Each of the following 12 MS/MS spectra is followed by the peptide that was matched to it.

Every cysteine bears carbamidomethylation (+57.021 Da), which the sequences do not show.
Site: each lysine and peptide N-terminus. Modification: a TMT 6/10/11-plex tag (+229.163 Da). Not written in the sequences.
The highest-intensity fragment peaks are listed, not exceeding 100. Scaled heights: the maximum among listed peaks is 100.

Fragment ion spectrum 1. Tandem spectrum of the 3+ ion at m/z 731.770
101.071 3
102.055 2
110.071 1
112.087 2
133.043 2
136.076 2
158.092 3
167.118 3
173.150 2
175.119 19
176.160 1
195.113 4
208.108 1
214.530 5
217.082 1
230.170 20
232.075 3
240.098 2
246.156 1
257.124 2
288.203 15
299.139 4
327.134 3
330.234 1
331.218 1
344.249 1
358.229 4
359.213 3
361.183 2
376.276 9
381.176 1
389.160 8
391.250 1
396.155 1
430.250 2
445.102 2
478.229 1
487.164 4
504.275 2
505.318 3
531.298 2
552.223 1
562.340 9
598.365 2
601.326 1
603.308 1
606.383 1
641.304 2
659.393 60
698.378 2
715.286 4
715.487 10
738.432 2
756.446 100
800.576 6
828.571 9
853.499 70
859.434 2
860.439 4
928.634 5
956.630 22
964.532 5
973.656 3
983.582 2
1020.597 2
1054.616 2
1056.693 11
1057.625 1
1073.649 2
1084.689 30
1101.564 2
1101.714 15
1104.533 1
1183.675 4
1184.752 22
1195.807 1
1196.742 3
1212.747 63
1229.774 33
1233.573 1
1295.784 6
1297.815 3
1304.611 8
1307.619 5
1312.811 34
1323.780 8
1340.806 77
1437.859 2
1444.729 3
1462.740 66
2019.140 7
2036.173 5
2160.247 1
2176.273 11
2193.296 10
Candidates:
1. QKIQQQQPPPGEK [firm]
Mods: only the fixed ones | Calculated monoisotopic mass: 2192.2886 Da | Taxon: Homo sapiens
Assignments:
101.07,immonium Q
102.06,immonium E
167.12,internal PP-CO
195.11,internal PP
230.17,tag ion
257.12,internal QQ
330.23,a1
358.23,b1
376.28,y1
381.18,internal PPGE
478.23,internal PPPGE
505.32,y2
562.34,y3
598.37,b6-NH3++
659.39,y4
715.49,b2
738.43,y5-H2O
756.45,y5
800.58,a3
828.57,b3
853.50,y6
928.63,a4
956.63,b4
964.53,y7-NH3
1056.69,a5
1084.69,b5
1184.75,a6
1212.75,b6
1312.81,a7
1323.78,b7-NH3
1340.81,b7
1437.86,b8
2193.30,precursor

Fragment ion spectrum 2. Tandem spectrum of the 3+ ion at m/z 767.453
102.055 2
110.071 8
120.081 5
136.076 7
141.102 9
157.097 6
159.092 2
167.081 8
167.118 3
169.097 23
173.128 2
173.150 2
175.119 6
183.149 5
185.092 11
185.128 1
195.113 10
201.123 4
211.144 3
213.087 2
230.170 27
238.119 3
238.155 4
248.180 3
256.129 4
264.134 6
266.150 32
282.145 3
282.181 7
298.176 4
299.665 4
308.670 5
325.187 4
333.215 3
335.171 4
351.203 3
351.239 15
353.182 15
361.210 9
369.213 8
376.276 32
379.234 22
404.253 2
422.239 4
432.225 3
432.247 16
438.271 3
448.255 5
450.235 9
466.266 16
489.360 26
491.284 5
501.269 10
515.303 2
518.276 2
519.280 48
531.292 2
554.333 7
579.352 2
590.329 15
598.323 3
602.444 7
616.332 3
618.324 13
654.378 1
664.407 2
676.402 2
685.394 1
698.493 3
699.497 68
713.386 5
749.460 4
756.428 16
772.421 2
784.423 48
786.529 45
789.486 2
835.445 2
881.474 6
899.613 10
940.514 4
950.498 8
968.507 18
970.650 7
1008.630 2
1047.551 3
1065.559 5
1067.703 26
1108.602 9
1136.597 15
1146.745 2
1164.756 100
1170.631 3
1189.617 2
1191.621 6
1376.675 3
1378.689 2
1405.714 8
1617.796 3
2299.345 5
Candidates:
1. MASPPAPSPAPPAISPIIK [firm]
Mods: only the fixed ones | Calculated monoisotopic mass: 2299.3380 Da | Taxon: Homo sapiens
Assignments:
141.10,internal PA-CO
157.10,internal SP-CO
167.08,internal SP-H2O
167.12,internal PP-CO
169.10,internal PA
173.13,internal IS-CO
183.15,internal PI-CO
185.09,internal SP
185.13,internal AI
195.11,internal PP
201.12,internal IS
211.14,internal PI
230.17,tag ion
238.12,internal ASP-H2O
256.13,internal ASP
264.13,internal SPP-H2O
266.15,internal PPA
282.15,internal SPP
282.18,internal PAI
298.18,internal ISP
333.22,a1
353.18,internal ASPP
361.21,b1
369.21,internal PAIS
376.28,y1
379.23,internal PPAI
404.25,a2
432.25,b2
450.24,internal PPAPS
466.27,internal PPAIS
489.36,y2
491.28,a3
501.27,b3-H2O
519.28,b3
579.35,internal PAISPI
598.32,b4-H2O
602.44,y3
616.33,b4
685.39,a5
699.50,y4
713.39,b5
756.43,a6
784.42,b6
786.53,y5
881.47,b7
899.61,y6
940.51,a8
950.50,b8-H2O
968.51,b8
970.65,y7
1047.55,b9-H2O
1065.56,b9
1067.70,y8
1108.60,a10
1136.60,b10
1146.75,y9-H2O
1164.76,y9

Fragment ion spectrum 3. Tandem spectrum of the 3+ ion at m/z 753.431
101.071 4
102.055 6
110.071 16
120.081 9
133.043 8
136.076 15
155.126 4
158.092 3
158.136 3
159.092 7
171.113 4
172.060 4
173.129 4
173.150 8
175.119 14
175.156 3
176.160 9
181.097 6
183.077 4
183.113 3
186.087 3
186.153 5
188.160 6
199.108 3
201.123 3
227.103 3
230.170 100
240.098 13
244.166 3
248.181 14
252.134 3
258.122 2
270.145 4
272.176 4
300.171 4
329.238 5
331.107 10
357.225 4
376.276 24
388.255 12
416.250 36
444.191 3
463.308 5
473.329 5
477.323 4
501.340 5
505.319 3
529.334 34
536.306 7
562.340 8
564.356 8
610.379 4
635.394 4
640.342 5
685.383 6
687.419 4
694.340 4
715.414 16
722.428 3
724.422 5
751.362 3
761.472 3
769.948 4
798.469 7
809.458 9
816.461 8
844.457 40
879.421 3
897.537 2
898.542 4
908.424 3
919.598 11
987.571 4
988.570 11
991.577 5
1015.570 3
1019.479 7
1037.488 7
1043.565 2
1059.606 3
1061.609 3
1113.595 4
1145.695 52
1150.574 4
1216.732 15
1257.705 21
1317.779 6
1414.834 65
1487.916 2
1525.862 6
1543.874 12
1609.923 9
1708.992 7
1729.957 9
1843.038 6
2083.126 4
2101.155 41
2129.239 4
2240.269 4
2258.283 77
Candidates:
1. WLWEPTAPEKGKE [firm]
Mods: only the fixed ones | Calculated monoisotopic mass: 2257.2715 Da | Taxon: Homo sapiens
Assignments:
102.06,immonium E
159.09,immonium W
230.17,tag ion
252.13,internal PTA-H2O
270.15,internal PTA
388.26,a1
416.25,b1
501.34,a2
505.32,y2
529.33,b2
562.34,y3
687.42,a3
715.41,b3
816.46,a4
844.46,b4
919.60,y4
1113.60,b7
1145.70,y6
1216.73,y7
1317.78,y8
1414.83,y9
1525.86,y10-H2O
1543.87,y10
1729.96,y11
1843.04,y12
2258.28,precursor

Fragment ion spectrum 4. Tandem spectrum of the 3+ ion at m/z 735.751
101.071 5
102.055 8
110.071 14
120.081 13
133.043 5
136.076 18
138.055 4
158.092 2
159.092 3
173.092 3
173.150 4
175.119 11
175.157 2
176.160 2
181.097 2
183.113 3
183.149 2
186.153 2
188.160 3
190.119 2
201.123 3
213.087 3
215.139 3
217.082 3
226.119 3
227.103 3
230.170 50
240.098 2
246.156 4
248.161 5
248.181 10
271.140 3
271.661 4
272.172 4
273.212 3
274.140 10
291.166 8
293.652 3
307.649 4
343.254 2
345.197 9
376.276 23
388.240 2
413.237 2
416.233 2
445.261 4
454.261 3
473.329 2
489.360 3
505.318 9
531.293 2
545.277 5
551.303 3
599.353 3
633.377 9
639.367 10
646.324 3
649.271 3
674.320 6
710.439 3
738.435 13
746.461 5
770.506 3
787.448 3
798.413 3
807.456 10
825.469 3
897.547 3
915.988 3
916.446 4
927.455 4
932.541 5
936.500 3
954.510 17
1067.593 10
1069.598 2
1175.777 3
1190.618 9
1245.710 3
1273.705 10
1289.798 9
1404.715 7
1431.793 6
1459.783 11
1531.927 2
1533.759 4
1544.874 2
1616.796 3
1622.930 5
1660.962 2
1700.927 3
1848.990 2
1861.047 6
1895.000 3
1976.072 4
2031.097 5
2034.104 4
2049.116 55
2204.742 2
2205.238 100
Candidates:
1. DAEELEKWIQEK [firm]
Mods: only the fixed ones | Calculated monoisotopic mass: 2204.2297 Da | Taxon: Homo sapiens
Assignments:
101.07,immonium Q
102.06,immonium E
159.09,immonium W
230.17,tag ion
345.20,b1
376.28,y1
388.24,a2
416.23,b2
505.32,y2
545.28,b3
633.38,y3
646.32,a4
674.32,b4
746.46,y4
916.45,b6
932.54,y5
1245.71,a7
1273.71,b7
1289.80,y6
1431.79,a8
1459.78,b8
1531.93,y8
1660.96,y9
1700.93,b10
1861.05,y11
2205.24,precursor

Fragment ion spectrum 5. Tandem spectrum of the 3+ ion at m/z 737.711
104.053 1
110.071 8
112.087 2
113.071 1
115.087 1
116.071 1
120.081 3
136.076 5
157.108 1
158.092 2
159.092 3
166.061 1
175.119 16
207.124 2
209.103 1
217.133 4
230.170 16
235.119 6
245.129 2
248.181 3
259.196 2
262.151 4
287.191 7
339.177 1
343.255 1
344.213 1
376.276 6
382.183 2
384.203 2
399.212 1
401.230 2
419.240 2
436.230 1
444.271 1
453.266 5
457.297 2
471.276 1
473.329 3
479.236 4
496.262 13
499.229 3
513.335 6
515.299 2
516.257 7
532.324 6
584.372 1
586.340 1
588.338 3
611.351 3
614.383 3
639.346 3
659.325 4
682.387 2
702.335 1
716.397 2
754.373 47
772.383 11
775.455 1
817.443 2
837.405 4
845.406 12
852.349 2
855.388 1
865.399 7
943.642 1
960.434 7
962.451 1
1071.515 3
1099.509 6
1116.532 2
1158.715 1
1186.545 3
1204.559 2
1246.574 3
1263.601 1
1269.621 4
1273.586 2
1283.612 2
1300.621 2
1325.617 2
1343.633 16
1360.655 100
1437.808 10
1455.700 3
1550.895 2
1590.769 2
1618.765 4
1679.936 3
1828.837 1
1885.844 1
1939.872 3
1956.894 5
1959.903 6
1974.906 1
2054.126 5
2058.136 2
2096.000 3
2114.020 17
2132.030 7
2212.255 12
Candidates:
1. NLMQTLMEDYETHK [good]
Mods: only the fixed ones | Calculated monoisotopic mass: 2210.1117 Da | Taxon: Homo sapiens
Assignments:
104.05,immonium M
110.07,immonium H
136.08,immonium Y
230.17,tag ion
344.21,b1
376.28,y1
457.30,b2
513.34,y2
588.34,b3
614.38,y3
716.40,b4
817.44,b5

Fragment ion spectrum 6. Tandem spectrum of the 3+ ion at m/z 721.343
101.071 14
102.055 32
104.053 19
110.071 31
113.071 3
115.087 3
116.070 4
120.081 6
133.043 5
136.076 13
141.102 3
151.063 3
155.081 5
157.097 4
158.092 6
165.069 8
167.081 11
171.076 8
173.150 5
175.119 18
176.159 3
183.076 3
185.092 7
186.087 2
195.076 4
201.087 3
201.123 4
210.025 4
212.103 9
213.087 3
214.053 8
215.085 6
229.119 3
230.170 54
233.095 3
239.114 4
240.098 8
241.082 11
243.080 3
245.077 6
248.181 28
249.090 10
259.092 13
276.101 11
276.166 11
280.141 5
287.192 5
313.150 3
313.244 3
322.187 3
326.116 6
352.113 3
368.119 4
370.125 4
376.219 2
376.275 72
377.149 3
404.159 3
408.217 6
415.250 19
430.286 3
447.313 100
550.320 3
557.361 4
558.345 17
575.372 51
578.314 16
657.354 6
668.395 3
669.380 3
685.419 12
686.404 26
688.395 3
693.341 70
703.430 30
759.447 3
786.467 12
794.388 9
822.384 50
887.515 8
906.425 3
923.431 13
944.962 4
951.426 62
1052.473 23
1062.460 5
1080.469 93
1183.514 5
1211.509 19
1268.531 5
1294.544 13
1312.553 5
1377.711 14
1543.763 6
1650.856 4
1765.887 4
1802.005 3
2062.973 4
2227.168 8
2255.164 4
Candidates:
1. GQYDEEEMTM[Oxidation]QQAK [firm]
Mods: oxidation on M10 | Calculated monoisotopic mass: 2161.0073 Da | Taxon: Homo sapiens
Assignments:
101.07,immonium Q
102.06,immonium E
104.05,immonium M
136.08,immonium Y
215.09,internal MT-H2O
230.17,tag ion
233.10,internal MT
241.08,internal EE-H2O
245.08,internal DE
249.09,internal TM[Oxidation]
259.09,internal EE
276.10,internal M[Oxidation]Q
287.19,b1
376.28,y1
377.15,internal TM[Oxidation]Q
404.16,internal M[Oxidation]QQ
415.25,b2
430.29,y2-NH3
447.31,y2
550.32,a3
557.36,y3-H2O
558.35,y3-NH3
575.37,y3
578.31,b3
685.42,y4-H2O
686.40,y4-NH3
693.34,b4
703.43,y4
786.47,y5-CH4SO
794.39,a5
822.38,b5
887.52,y6-CH4SO
923.43,a6
951.43,b6
1052.47,a7
1062.46,b7-H2O
1080.47,b7
1183.51,a8
1211.51,b8
1294.54,b9-H2O
1312.55,b9

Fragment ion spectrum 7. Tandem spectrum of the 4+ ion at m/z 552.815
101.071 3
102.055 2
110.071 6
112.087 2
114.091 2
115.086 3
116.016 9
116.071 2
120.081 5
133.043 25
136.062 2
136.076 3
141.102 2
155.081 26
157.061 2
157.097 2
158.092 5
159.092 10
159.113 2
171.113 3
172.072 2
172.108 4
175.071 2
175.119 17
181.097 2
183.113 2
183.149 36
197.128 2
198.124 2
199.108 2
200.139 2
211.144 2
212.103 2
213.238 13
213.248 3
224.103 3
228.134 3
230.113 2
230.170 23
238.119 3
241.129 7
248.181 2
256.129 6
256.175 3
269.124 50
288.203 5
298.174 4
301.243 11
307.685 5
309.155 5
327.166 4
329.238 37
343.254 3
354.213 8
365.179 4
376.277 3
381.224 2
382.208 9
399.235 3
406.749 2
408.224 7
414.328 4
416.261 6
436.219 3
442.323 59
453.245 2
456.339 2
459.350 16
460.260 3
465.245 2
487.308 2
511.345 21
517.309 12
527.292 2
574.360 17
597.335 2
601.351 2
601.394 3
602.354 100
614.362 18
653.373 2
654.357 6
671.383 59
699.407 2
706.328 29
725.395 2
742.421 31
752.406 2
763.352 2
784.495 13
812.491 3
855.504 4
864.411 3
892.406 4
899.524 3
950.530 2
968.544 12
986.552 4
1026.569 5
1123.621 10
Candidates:
1. VICPISSVPGNLAGPTQLR [firm]
Mods: only the fixed ones | Calculated monoisotopic mass: 2207.2299 Da | Taxon: Homo sapiens
Assignments:
101.07,immonium Q
112.09,immonium R-NH3
133.04,immonium C(cam)
155.08,internal PG
157.06,internal SS-H2O
158.09,y1-NH3
171.11,internal PT-CO
172.07,internal GN
175.07,internal SS
175.12,y1
181.10,internal PT-H2O
183.15,internal PI-CO
197.13,internal VP
199.11,internal PT
200.14,internal NL-CO
211.14,internal PI
212.10,internal TQ-H2O
228.13,internal NL
230.11,internal TQ
230.17,tag ion
238.12,internal GPT-H2O
256.13,internal GPT
269.12,internal PGN
288.20,y2
298.17,internal PIS
301.24,a1
307.69,y5++
309.16,internal PTQ-H2O
327.17,internal PTQ
329.24,b1
382.21,internal PGNL
399.24,y3-NH3
414.33,a2
416.26,y3
442.32,b2
453.25,internal PGNLA
517.31,y4
574.36,a3
597.34,y5-NH3
602.35,b3
614.36,y5
653.37,y6-H2O
654.36,y6-NH3
671.38,y6
699.41,b4
725.40,y7-NH3
742.42,y7
784.50,a5
812.49,b5
855.50,y8
899.52,b6
968.54,b7-H2O
986.55,b7
1026.57,y10
1123.62,y11

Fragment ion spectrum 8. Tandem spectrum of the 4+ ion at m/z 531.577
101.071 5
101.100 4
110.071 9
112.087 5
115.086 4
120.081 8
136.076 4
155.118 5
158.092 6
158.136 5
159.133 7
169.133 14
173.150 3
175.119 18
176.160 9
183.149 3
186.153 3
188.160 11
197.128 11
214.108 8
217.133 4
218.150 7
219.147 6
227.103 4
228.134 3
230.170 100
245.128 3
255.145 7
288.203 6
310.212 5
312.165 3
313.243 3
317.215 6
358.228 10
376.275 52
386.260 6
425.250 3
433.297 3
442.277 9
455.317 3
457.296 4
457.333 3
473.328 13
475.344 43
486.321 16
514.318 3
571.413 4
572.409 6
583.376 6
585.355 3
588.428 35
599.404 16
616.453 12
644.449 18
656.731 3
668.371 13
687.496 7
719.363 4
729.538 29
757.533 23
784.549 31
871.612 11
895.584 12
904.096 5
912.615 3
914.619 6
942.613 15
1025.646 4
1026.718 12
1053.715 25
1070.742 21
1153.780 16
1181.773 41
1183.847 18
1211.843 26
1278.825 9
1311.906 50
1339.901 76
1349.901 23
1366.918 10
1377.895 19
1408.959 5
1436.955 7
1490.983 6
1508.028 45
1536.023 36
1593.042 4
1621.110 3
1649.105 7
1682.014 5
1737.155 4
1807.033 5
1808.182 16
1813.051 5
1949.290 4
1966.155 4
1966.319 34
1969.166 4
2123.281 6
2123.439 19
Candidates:
1. QVQKPFLRPELGPR [good]
Mods: only the fixed ones | Calculated monoisotopic mass: 2122.2781 Da | Taxon: Homo sapiens
Assignments:
101.07,immonium Q
112.09,immonium R-NH3
120.08,immonium F
158.09,y1-NH3
175.12,y1
230.17,tag ion
255.15,y2-NH3
312.17,y3-NH3
358.23,b1
425.25,y4-NH3
442.28,y4
457.30,b2
585.36,b3
668.37,y6
914.62,a4
942.61,b4
1682.01,b10
2123.28,precursor

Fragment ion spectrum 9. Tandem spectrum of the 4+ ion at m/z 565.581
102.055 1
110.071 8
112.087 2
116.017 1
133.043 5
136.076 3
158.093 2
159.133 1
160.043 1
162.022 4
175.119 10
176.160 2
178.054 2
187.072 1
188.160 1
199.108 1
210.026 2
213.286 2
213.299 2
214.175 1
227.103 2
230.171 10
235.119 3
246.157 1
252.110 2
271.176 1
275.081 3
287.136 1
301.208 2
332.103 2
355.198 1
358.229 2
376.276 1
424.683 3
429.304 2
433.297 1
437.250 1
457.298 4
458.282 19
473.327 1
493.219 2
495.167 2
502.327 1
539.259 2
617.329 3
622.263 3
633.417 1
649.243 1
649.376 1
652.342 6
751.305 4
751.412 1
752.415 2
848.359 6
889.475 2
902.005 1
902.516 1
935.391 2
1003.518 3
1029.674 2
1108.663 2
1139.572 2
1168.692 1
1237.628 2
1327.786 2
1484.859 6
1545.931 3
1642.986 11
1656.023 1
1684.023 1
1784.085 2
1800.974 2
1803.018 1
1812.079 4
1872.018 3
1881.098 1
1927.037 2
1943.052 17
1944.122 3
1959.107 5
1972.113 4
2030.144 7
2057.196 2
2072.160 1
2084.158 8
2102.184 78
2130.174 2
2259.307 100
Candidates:
1. AGVCPPKKSAQCLR [good]
Mods: only the fixed ones | Calculated monoisotopic mass: 2258.2960 Da | Taxon: Homo sapiens
Assignments:
112.09,immonium R-NH3
133.04,immonium C(cam)
158.09,y1-NH3
175.12,y1
230.17,tag ion
271.18,y2-NH3
301.21,b1
358.23,b2
429.30,a3
457.30,b3
617.33,b4
902.01,y11++
1168.69,b7
1545.93,y9
1642.99,y10
1656.02,a10
1684.02,b10
1784.09,a11
1803.02,y11
1812.08,b11
1944.12,a12
1959.11,y13
1972.11,b12
2259.31,precursor

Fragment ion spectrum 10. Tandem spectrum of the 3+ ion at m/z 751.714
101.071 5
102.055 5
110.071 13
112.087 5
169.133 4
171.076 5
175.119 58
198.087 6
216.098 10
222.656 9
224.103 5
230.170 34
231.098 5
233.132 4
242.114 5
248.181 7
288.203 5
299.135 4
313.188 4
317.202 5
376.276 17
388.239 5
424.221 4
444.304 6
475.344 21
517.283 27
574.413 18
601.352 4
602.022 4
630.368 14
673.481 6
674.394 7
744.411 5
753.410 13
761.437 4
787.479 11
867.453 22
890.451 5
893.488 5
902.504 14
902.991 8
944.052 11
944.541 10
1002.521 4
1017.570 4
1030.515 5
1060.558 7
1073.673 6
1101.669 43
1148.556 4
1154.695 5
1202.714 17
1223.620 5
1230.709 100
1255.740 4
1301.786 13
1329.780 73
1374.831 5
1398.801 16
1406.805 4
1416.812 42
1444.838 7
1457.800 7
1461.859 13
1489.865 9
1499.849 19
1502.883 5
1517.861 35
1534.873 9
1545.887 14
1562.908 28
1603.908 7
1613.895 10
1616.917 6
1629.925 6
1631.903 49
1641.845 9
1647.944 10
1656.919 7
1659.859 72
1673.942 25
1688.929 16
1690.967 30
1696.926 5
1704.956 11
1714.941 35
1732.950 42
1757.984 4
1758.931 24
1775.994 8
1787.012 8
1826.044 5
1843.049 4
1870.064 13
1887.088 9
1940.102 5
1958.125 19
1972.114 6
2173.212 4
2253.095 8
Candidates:
1. ATVDHNYYAVCQNLLSR [good]
Mods: only the fixed ones | Calculated monoisotopic mass: 2252.1211 Da | Taxon: Homo sapiens
Assignments:
101.07,immonium Q
110.07,immonium H
112.09,immonium R-NH3
175.12,y1
230.17,tag ion
753.41,b5
867.45,b6
890.45,y7
1002.52,a7
1030.52,b7
1060.56,y9
1223.62,y10

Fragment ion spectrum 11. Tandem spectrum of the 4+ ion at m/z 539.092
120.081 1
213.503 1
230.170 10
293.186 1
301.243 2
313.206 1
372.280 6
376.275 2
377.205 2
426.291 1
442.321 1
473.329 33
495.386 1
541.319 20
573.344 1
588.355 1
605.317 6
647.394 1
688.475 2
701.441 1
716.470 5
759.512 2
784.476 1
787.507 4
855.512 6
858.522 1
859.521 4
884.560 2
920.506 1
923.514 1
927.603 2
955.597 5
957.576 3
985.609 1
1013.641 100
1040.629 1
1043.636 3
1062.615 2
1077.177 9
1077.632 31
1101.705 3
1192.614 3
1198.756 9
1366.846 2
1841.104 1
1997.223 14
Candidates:
1. KEAPAPPKAEAK [good]
Mods: only the fixed ones | Calculated monoisotopic mass: 2152.3391 Da | Taxon: Homo sapiens
Assignments:
230.17,tag ion
376.28,y1
647.39,y4
688.48,a2
716.47,b2
759.51,a3
787.51,b3
884.56,b4
927.60,a5
955.60,b5
1077.18,precursor++
1101.71,y6
1198.76,y7
1366.85,y9

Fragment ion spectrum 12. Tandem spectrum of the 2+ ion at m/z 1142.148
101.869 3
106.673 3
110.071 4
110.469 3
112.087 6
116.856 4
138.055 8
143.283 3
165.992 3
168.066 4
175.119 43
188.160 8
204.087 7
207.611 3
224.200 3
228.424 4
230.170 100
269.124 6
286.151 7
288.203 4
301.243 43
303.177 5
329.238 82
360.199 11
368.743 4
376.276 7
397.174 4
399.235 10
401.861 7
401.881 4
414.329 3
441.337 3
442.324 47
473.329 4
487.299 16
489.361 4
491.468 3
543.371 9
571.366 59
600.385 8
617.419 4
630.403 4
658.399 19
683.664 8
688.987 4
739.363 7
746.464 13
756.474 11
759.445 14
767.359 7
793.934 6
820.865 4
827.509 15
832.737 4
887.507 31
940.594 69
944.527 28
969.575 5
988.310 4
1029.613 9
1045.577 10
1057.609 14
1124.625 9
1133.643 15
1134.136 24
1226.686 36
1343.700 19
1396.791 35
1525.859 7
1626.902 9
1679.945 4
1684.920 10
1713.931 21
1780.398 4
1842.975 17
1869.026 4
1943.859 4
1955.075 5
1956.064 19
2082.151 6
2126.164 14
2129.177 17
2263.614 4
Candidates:
1. VIESTQGLGNDLAGVLALQR [firm]
Mods: only the fixed ones | Calculated monoisotopic mass: 2282.2797 Da | Taxon: Homo sapiens
Assignments:
112.09,immonium R-NH3
175.12,y1
230.17,tag ion
286.15,y2-NH3
301.24,a1
303.18,y2
329.24,b1
399.24,y3-NH3
414.33,a2
442.32,b2
487.30,y4
543.37,a3
571.37,b3
600.39,y5
630.40,a4
658.40,b4
756.47,y7
759.45,b5
827.51,y8
887.51,b6
940.59,y9
944.53,b7
1029.61,a8
1057.61,b8
1133.64,precursor-NH3++
1134.14,precursor-NH3++ 13C
1226.69,y12
1343.70,b11
1396.79,y14

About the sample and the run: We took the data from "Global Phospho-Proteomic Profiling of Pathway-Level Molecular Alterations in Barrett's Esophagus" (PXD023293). organism=Homo sapiens. Biopsies lysed in 8 M urea, homogenized, reduced/alkylated, trypsin digested, TMT-11plex labelled and pooled; offline reverse-phase fractionation (discovery cohort); TiO2 phosphopeptide enrichment; Easy nLC 1200 nanoflow LC on Q Exactive HF-X, HCD; MaxQuant search. For digestion, trypsin was used. Acquired on Q Exactive HF-X. Processing: isotope clusters collapsed and converted to charge 1; other peaks left as measured.